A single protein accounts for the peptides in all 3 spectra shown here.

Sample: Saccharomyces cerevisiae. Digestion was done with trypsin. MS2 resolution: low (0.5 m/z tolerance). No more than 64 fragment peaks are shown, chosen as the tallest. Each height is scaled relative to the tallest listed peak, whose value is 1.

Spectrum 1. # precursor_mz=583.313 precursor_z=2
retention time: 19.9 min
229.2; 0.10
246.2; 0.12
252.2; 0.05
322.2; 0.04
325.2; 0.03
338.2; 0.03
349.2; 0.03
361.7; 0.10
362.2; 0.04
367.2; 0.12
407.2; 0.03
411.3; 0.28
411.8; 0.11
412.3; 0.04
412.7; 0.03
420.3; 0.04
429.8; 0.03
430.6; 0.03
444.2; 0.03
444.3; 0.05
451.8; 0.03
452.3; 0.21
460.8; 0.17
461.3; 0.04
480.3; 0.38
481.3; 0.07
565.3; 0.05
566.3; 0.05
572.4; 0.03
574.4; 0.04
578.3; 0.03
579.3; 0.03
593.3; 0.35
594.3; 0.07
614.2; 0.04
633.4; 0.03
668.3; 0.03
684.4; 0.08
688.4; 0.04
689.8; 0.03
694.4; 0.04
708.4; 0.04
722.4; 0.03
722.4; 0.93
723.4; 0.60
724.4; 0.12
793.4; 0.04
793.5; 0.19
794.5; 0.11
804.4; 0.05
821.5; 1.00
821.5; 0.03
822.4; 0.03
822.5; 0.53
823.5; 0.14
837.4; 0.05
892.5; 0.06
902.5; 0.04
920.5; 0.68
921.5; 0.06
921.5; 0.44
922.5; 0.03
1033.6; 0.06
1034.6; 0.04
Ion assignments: 229.2 (y2-NH3); 246.2 (y2); 252.2 (b2); 349.2 (b3-H2O); 361.7 (b6^2+); 367.2 (b3); 411.3 (b7^2+); 444.3 (y4); 452.3 (a4); 460.8 (b8^2+); 480.3 (b4); 481.3 (b4 isotope); 565.3 (a5); 574.4 (p-H2O^2+); 593.3 (b5); 594.3 (b5 isotope); 668.3 (y6-H2O); 694.4 (a6); 722.4 (b6); 793.5 (a7); 804.4 (b7-NH3); 821.5 (b7); 892.5 (a8); 902.5 (b8-H2O); 920.5 (b8); 921.5 (b8 isotope); 1033.6 (b9); 1034.6 (b9 isotope)
Leading candidate: HNDIIEVVLN
Confidence: firm
Alternative assignments: n/a

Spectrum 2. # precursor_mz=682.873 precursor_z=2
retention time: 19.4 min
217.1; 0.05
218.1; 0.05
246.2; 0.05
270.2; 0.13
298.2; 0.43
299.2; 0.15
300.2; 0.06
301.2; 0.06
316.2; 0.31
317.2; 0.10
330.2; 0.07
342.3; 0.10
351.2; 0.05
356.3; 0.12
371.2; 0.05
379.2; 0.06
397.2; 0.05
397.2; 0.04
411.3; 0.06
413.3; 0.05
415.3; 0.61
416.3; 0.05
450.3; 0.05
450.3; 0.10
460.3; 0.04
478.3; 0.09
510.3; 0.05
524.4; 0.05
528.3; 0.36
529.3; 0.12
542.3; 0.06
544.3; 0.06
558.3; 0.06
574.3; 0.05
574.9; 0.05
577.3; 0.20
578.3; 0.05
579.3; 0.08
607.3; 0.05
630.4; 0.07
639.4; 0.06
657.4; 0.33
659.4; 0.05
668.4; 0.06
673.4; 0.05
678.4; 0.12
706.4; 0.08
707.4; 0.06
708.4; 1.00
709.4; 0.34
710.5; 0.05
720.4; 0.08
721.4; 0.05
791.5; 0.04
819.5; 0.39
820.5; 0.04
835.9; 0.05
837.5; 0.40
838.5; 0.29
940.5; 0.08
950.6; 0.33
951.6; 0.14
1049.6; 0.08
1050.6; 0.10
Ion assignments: 217.1 (b2); 298.2 (b3-H2O); 316.2 (b3); 330.2 (y3); 397.2 (b4-H2O); 415.3 (b4); 416.3 (b4 isotope); 450.3 (y4-NH3); 510.3 (b5-H2O); 524.4 (y5); 528.3 (b5); 529.3 (b5 isotope); 574.9 (y11^2+); 639.4 (b6-H2O); 657.4 (b6); 708.4 (y7); 709.4 (y7 isotope); 837.5 (y8); 950.6 (y9); 951.6 (y9 isotope); 1049.6 (y10)
Leading candidate: DTVVLEPSGHVVL
Confidence: firm
Alternative assignments: n/a

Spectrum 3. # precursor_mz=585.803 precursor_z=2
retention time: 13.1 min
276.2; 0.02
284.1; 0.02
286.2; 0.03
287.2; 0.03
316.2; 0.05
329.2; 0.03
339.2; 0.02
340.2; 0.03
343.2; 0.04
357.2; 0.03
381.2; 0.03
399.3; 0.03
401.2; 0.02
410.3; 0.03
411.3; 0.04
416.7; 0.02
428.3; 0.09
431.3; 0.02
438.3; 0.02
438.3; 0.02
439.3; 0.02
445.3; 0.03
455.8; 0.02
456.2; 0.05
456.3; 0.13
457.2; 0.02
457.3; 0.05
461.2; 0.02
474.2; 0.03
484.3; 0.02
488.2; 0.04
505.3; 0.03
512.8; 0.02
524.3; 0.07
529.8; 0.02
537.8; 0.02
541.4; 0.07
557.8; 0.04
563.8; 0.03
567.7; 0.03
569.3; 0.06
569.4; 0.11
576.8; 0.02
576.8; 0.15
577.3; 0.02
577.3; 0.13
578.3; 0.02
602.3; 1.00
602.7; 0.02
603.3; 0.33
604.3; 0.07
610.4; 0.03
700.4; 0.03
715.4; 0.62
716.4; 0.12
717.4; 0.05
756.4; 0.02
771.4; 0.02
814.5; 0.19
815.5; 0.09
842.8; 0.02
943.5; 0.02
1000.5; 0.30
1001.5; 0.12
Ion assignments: 276.2 (y2); 329.2 (a4); 339.2 (b4-H2O); 357.2 (b4); 428.3 (a5); 438.3 (b5-H2O); 456.3 (b5); 457.2 (b5 isotope); 488.2 (y4-NH3); 505.3 (y4); 541.4 (a6); 569.4 (b6); 576.8 (p-H2O^2+); 602.3 (y5); 715.4 (y6); 716.4 (y6 isotope); 814.5 (y7); 815.5 (y7 isotope); 943.5 (y8); 1000.5 (y9); 1001.5 (y9 isotope)
Leading candidate: GIGEVIPNDEK
Confidence: firm
Alternative assignments: n/a

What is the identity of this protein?
Iron transport multicopper oxidase FET5 (FET5, P43561).

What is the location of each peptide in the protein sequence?
HNDIIEVVLN (402-411), DTVVLEPSGHVVL (471-483), GIGEVIPNDEK (593-603).

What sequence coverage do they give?
The covered part amounts to 34 of 622 residues (5%).